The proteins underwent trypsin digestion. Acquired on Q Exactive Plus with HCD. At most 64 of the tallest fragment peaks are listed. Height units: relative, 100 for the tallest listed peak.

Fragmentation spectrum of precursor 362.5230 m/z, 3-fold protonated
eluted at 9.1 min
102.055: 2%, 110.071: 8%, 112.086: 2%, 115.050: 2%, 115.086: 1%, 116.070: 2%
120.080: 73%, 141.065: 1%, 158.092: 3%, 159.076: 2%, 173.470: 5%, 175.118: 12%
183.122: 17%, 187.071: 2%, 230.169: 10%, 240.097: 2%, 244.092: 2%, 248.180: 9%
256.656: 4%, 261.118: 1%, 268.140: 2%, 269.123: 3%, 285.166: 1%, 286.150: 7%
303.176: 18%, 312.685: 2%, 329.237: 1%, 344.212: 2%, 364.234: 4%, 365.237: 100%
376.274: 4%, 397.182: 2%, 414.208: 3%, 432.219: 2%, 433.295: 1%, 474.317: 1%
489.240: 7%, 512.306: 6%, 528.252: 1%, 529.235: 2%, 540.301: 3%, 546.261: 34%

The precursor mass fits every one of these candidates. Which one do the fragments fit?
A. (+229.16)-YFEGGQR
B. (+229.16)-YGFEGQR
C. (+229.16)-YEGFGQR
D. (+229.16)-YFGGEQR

The answer is D, (+229.16)-YFGGEQR. How many b and y ions does each candidate match? 4 for A, 3 for B, 2 for C and 6 for D.

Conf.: 99%
What each peak is:
102.055 → imm. E
112.086 → imm. R-NH3
115.050 → int(GG)
120.080 → imm. F
158.092 → y1-NH3
159.076 → int(GE-CO)
175.118 → y1
187.071 → int(GE)
230.169 → cleaved tag
244.092 → int(GGE)
285.166 → y2-H2O
286.150 → y2-NH3
303.176 → y2
365.237 → a1
414.208 → y3-H2O
432.219 → y3
489.240 → y4
512.306 → a2
528.252 → y5-H2O
529.235 → y5-NH3
540.301 → b2
546.261 → y5